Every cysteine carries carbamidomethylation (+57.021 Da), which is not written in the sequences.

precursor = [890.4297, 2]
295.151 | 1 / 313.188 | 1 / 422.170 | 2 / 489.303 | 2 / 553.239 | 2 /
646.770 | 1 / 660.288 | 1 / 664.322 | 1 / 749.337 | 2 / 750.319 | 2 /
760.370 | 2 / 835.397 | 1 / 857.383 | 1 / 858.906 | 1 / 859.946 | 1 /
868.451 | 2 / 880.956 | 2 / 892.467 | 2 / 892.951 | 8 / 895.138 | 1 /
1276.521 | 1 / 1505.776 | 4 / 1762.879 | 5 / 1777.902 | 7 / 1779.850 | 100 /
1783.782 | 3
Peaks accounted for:
ion	m/z
y4	489.303
y7	835.397
b5	749.337
b8(2+)	553.239
prec	1779.850
Ranked matches:
1) RYEYHPVCADLQTK (highly likely, 90%)
Mods: only the fixed ones
Molecular formula: C78H118N22O24S
Calculated monoisotopic mass: 1778.8410 Da
Mass error: +2.2 ppm
Matched intensity: 69%
Bond coverage: 4 of 13
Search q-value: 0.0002
Observed mass: 1778.845 Da

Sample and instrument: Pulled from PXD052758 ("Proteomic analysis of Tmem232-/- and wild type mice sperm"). Species of origin: Mus musculus. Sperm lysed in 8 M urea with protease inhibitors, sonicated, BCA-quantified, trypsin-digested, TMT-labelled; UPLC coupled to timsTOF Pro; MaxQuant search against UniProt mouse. Recorded for this sample: material: sperm from caudal epididymis; time: 8 weeks old; multiplexed genotypes: Tmem232 knockout and wild type. Proteolysis was carried out with trypsin. MS instrument: timsTOF Pro. The peak lists were processed by MaxQuant, which moves fragments of known charge to their 1+ m/z.